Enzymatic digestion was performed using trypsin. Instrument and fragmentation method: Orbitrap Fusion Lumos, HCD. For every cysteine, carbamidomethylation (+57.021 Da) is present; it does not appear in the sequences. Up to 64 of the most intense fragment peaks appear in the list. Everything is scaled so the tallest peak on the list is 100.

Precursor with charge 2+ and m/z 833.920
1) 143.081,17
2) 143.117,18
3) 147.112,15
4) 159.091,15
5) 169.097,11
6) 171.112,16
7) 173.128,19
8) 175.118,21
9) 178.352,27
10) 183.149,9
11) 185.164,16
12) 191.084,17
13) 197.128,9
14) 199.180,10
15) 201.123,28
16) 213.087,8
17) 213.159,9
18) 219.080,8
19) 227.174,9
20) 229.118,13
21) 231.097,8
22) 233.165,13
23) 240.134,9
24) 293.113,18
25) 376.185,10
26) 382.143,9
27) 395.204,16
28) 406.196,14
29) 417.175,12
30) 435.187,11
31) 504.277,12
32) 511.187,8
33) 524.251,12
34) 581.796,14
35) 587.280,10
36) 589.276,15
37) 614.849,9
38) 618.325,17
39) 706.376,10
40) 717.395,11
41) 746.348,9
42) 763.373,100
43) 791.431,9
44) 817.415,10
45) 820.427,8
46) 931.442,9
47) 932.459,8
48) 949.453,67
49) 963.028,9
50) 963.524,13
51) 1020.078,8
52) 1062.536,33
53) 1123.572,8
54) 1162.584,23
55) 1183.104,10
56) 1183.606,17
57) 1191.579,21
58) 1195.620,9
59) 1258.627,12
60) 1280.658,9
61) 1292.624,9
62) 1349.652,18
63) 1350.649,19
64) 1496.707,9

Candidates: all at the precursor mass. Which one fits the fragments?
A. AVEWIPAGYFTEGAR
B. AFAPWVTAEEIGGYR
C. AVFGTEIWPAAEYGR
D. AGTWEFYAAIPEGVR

The answer is C.

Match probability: 99%
Fragment assignments:
- y1 +R, 175.12
- y3 +YG, 395.20
- y4 +E, 524.25
- y7 +PAA, 763.37
- y8 +W, 949.45
- y9 +I, 1062.54
- y10 +E, 1191.58
- y11 +T, 1292.62
- y12 +G, 1349.65
- y13 +F, 1496.71
- b2 +AV, 171.11
- y7-NH3, 746.35
- y8-H2O, 931.44
- b6-H2O, 587.28
- a2, 143.12
- PAA internal, 240.13
- FGTE internal, 435.19
- immonium W, 159.09
- y12 isotope, 1350.65